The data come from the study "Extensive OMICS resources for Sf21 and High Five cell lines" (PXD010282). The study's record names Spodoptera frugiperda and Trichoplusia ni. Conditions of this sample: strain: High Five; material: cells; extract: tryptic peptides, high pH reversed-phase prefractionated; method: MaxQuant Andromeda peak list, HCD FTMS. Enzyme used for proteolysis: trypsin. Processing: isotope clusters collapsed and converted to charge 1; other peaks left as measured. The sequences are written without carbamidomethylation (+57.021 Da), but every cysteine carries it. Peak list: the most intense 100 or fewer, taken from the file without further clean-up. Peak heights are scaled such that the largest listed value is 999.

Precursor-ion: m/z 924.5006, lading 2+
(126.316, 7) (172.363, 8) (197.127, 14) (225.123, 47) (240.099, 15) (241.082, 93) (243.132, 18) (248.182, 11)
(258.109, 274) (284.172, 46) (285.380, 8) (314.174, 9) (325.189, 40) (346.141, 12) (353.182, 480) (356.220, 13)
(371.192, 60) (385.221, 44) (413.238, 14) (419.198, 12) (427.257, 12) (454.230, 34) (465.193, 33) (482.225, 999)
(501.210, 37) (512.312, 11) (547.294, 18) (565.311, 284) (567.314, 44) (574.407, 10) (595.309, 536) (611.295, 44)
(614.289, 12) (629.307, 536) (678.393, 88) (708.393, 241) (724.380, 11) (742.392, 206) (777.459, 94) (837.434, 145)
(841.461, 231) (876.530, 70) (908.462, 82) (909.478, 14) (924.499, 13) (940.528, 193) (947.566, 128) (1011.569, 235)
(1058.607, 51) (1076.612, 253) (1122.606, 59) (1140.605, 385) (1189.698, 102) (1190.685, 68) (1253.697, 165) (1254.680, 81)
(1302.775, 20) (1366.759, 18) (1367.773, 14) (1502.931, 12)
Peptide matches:
1. [Gln->pyro-Glu]-QIQELIEAVVLPM[Oxidation]THK, 99%
Mods: cyclisation to pyroglutamate on the N-terminus and oxidation on M13; Formula: C83H138N20O25S; Calculated monoisotopic mass: 1846.9863 Da; Precursor error: +0.2 ppm; Matched intensity: 92%; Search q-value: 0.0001; Neutral mass: 1846.987 Da
Peak assignments: 197.127 = a2, 225.123 = b2, 240.099 = internal-QE-18, 243.132 = internal-EL, 258.109 = internal-QE, 284.172 = y2, 325.189 = a3, 346.141 = internal-PM[Oxidation]T, 353.182 = b3, 356.220 = internal-ELI, 371.192 = internal-IQE, 385.221 = y3, 413.238 = internal-IEAV, 427.257 = internal-LIEA, 454.230 = a4, 465.193 = b4-17, 482.225 = b4, 565.311 = y5-64, 567.314 = a5, 595.309 = b5, 611.295 = y5-18, 629.307 = y5, 678.393 = y6-64, 708.393 = b6, 724.380 = y6-18, 742.392 = y6, 777.459 = y7-64, 837.434 = b7, 841.461 = y7, 876.530 = y8-64, 924.499 = precursor^2+, 940.528 = y8, 947.566 = y9-64, 1011.569 = y9, 1076.612 = y10-64, 1122.606 = y10-18, 1140.605 = y10, 1189.698 = y11-64, 1253.697 = y11, 1302.775 = y12-64